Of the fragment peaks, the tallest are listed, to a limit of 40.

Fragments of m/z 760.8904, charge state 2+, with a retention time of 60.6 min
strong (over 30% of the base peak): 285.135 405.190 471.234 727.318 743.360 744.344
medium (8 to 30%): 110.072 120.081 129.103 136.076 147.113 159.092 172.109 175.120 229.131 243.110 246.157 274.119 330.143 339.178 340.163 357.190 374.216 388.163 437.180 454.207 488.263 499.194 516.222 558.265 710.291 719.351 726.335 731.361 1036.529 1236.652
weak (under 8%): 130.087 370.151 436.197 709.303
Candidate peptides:
1. FHTVMQSFPASIR, probable
Molecular formula: C69H105N19O18S; Cleavages seen: 3 of 12; Protein's organism: Kuenenia stuttgartiensis; Measured neutral mass: 1519.766 Da; Order taken from the database: F1-H2, T3-V4, M5-I12
Ions assigned: 110.072 = H immonium, 120.081 = F immonium, 175.120 = y1, 285.135 = b2, 726.335 = b6-H2O, 1036.529 = y9, 1236.652 = y11

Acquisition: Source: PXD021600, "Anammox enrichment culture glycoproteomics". Organisms in this study: Candidatus Kuenenia stuttgartensis and Candidatus Brocadia sapporoensis. Recorded for this sample: material: enrichment culture biomass. Enzyme: trypsin. Spectra from Q Exactive, fragmentation method HCD.